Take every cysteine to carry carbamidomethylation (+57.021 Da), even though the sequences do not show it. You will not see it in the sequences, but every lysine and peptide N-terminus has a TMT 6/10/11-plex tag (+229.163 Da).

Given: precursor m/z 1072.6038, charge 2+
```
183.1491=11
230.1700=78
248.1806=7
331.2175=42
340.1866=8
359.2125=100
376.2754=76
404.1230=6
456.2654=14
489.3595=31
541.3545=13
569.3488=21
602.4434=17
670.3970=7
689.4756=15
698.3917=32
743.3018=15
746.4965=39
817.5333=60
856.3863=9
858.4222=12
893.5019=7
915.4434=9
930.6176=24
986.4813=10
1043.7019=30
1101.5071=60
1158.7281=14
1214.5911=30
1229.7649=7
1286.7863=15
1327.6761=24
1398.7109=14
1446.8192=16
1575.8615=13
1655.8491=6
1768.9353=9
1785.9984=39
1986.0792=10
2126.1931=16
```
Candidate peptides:
1. EPIECGADLIAGSLIK (prob. 99%)
Modified residues: only the fixed ones | Chemical formula: C89[13C]8H164N20[15N]2O29S | Calculated monoisotopic mass: 2143.1964 Da | Intensity explained: 93% | Bonds covered: 15 of 15 | Measured neutral mass: 2143.193 Da | Order not fixed by the main ion series: none
What each peak is: 230.1700 -> intact tag, 331.2175 -> a1, 340.1866 -> internal PIE, 359.2125 -> b1, 376.2754 -> y1, 404.1230 -> internal CGAD, 456.2654 -> b2, 489.3595 -> y2, 541.3545 -> a3, 569.3488 -> b3, 602.4434 -> y3, 670.3970 -> a4, 689.4756 -> y4, 698.3917 -> b4, 746.4965 -> y5, 817.5333 -> y6, 858.4222 -> b5, 893.5019 -> y15++, 915.4434 -> b6, 930.6176 -> y7, 986.4813 -> b7, 1043.7019 -> y8, 1101.5071 -> b8, 1158.7281 -> y9, 1214.5911 -> b9, 1229.7649 -> y10, 1286.7863 -> y11, 1327.6761 -> b10, 1398.7109 -> b11, 1446.8192 -> y12, 1575.8615 -> y13, 1655.8491 -> b14, 1768.9353 -> b15, 1785.9984 -> y15

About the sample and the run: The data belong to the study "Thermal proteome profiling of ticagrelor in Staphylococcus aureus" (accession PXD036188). In terms of species, the sample is from Staphylococcus aureus. Cells or lysate treated with ticagrelor doses, heated across a temperature range; soluble protein collected, processed by modified SP3, trypsin-digested, TMT-labelled, analysed by shotgun LC-MS/MS on a Q Exactive Orbitrap. Experimental condition: tmt mix: ticagrelor doses and temperatures (2D thermal proteome profiling). The digestion used trypsin. Tandem mass spectra were obtained on Q Exactive.